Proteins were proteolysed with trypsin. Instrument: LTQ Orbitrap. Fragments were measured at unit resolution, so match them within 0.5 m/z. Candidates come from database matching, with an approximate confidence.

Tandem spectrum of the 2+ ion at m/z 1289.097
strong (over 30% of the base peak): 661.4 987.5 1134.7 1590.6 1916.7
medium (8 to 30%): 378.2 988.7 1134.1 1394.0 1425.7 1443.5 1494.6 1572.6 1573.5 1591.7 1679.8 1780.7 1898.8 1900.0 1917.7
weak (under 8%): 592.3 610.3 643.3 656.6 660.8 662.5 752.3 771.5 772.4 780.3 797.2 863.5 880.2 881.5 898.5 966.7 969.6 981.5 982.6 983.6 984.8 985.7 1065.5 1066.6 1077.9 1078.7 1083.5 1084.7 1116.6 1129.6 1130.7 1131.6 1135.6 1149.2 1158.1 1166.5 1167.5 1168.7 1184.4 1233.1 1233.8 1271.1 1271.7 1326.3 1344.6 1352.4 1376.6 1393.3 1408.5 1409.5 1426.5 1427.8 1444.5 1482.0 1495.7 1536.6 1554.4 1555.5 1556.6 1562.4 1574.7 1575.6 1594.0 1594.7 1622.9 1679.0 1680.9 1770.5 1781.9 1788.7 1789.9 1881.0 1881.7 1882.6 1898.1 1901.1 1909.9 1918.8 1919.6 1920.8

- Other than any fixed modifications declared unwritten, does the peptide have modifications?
  Yes - carbamidomethylation on C3, carbamidomethylation on C11 and a heavy SILAC label on K22.

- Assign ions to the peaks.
  378.2 [y3 +PQK[Label:13C(6)]], 661.4 [y6 +PSV], 987.5 [y9 +PTQ], 1134.7 [y10 +F], 1394.0 [y12 +C[Carbamidomethyl]V], 1494.6 [y13 +T], 1679.8 [y15 +GQ], 1780.7 [y16 +T], 1909.9 [y17 +E], 1158.1 [y20²⁺ +C[Carbamidomethyl]NM], 797.2 [b6], 1083.5 [b9 +TGQ], 1184.4 [b10 +T], 1443.5 [b12 +C[Carbamidomethyl]V], 1590.6 [b13 +F], 1788.7 [b15 +PT], 1916.7 [b16 +Q], 771.5 [y7-H2O], 772.4 [y7-NH3], 969.6 [y9-H2O], 1116.6 [y10-H2O], 880.2 [b7-H2O], 1065.5 [b9-H2O], 1166.5 [b10-H2O], 1425.7 [b12-H2O], 1572.6 [b13-H2O], 1898.8 [b16-H2O], 662.5 [y6 isotope], 988.7 [y9 isotope], 1135.6 [y10 isotope], 1444.5 [b12 isotope], 1495.7 [y13 isotope], 1591.7 [b13 isotope], 1680.9 [y15 isotope], 1781.9 [y16 isotope], 1900.0 [b16-H2O isotope], 1917.7 [b16 isotope]

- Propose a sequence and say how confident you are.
  VYC[Carbamidomethyl]NMETGQTC[Carbamidomethyl]VFPTQPSVPQK[Label:13C(6)] (99%)

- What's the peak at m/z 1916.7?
  m/z 1916.7 is identified as b16, representing the first 16 residues (VYCNMETGQTCVFPTQ), charge 1+.

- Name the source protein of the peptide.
  Collagen alpha-1(I) chain (Col1a1, P11087), residues 1278 to 1299.

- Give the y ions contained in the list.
  y3, y6, y9, y10, y12, y13, y15, y16, y17 and y20.

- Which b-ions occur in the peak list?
  b6, b9, b10, b12, b13, b15 and b16.